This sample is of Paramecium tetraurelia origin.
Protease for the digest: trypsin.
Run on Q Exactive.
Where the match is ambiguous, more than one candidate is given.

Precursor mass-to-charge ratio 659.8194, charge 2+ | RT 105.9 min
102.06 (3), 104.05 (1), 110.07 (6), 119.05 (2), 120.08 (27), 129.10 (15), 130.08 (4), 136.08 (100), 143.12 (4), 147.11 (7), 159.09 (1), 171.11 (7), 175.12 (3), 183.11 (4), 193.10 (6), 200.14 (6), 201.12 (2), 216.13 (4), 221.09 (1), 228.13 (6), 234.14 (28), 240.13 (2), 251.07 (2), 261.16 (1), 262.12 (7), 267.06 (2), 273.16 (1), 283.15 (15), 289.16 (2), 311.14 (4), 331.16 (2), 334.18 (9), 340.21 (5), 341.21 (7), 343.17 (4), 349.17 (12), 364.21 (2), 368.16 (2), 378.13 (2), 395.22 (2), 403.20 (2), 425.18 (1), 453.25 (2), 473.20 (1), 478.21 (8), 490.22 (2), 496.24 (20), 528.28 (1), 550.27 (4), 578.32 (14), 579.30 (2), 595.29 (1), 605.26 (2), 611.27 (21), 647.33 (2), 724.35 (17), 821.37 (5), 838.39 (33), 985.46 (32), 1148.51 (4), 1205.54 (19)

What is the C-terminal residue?
Lysine, i.e. K.

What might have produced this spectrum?
LGYFNLDFDSK (confident)

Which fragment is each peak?
* 147.11 = y1
* 234.14 = y2
* 349.17 = y3
* 496.24 = y4
* 611.27 = y5
* 724.35 = y6
* 838.39 = y7
* 985.46 = y8
* 1148.51 = y9
* 1205.54 = y10
* 171.11 = b2
* 334.18 = b3
* 595.29 = b5
* 216.13 = y2-H2O
* 331.16 = y3-H2O
* 821.37 = y7-NH3
* 143.12 = a2
* 193.10 = int(GY-CO)
* 200.14 = int(NL-CO)
* 221.09 = int(GY)
* 228.13 = int(NL)
* 262.12 = int(FN)
* 283.15 = int(YF-CO)
* 311.14 = int(YF)
* 368.16 = int(GYF)
* 378.13 = int(DFD)
* 425.18 = int(YFN)
* 120.08 = immonium F
* 136.08 = immonium Y

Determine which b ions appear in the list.
b2, b3 and b5.

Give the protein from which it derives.
glutamine--tRNA ligase (GSPATT00032125001, A0BTM6), residues 726 to 736 (other genes whose proteins hold it: 1).

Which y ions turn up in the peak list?
y1, y2, y3, y4, y5, y6, y7, y8, y9 and y10.